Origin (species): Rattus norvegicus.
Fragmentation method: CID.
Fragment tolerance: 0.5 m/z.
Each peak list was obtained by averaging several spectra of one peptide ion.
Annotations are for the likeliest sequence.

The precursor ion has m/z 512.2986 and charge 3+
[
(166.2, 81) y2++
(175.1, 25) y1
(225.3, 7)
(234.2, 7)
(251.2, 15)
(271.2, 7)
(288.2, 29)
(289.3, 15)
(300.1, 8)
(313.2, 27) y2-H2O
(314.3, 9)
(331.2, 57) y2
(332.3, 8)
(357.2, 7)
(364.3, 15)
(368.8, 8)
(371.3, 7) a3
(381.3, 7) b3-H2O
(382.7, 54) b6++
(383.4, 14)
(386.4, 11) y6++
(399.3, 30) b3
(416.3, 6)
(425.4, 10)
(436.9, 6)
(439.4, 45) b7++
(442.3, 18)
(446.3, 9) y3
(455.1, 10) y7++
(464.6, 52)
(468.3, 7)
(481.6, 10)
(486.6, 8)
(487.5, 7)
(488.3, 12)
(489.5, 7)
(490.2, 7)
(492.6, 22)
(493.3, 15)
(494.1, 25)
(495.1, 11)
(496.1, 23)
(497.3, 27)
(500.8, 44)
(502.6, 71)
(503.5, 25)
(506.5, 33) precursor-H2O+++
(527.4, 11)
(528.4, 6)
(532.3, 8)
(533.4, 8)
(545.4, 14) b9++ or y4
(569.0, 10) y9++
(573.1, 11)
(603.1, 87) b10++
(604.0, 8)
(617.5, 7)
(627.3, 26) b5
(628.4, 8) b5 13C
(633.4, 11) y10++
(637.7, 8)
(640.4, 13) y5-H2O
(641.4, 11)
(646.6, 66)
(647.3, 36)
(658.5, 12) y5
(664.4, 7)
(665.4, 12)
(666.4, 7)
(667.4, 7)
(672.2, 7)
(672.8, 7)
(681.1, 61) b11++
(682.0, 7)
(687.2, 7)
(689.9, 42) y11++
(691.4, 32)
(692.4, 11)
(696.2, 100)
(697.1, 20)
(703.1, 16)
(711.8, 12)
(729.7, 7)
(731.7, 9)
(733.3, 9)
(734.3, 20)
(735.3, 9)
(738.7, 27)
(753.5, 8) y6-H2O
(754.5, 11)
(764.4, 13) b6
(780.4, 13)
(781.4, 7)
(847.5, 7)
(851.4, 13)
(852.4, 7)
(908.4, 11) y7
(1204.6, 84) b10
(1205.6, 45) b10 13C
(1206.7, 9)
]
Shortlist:
* RIEDIHLLVDRR (secure)
Modified residues: none
Formula: C66H115N23O19
Calculated monoisotopic mass: 1533.8740 Da
Share of listed intensity explained: 42%
Bonds covered: 9 of 11
Order not fixed by the main ion series: D4-I5, L8-V9